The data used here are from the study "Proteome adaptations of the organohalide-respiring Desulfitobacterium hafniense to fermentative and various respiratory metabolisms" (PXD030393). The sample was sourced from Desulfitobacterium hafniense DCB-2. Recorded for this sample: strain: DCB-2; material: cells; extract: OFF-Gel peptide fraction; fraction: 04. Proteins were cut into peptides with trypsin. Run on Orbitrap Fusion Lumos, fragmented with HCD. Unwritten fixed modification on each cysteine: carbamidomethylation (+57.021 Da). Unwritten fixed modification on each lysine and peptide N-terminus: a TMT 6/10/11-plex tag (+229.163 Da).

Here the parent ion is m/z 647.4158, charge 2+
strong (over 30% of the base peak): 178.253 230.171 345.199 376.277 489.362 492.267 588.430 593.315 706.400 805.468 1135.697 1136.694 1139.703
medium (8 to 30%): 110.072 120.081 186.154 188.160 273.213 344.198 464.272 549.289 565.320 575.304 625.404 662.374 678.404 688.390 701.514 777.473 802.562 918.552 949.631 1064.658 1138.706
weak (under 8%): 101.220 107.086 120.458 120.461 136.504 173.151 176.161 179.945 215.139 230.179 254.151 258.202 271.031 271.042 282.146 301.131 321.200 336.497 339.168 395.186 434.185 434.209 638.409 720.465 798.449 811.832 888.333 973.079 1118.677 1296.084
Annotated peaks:
- 120.08: immonium F
- 215.14: internal TL
- 230.17: cleaved tag
- 345.20: b1
- 376.28: y1
- 464.27: a2
- 489.36: y2
- 492.27: b2
- 565.32: a3
- 575.30: b3-H2O
- 588.43: y3
- 593.32: b3
- 638.41: prec-H2O²⁺
- 678.40: a4
- 688.39: b4-H2O
- 701.51: y4
- 706.40: b4
- 777.47: a5
- 802.56: y5
- 805.47: b5
- 918.55: b6
- 949.63: y6
Candidate: DFTLVLK
Probability: 0.99
Alternatives: none
Modified residues: only the fixed ones | Theoretical neutral mass: 1292.8110 Da | Mass error: +4.7 ppm | Bonds covered: 6 of 6 | Source protein: Peptidase M24 (Dhaf_4587, B8FWU0) | Species: Desulfitobacterium hafniense | Precursor neutral mass: 1292.817 Da | Order taken from the database: none